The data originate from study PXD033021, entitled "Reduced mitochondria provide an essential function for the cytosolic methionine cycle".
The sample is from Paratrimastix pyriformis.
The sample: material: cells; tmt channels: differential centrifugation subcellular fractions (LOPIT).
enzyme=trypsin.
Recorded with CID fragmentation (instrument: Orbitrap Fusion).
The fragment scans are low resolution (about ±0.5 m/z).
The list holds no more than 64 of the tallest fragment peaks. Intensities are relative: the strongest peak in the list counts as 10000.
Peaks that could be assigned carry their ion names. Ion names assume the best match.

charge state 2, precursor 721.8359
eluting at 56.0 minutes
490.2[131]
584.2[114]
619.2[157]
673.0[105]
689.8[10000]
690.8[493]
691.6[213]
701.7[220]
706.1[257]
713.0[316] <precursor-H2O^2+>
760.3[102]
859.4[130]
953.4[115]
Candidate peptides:
#1 (tmt)-MEEM(ox)GC(cam)TIAR, weak, 60%
#2 something else, weak, 40%
Observed mass: 1441.657 Da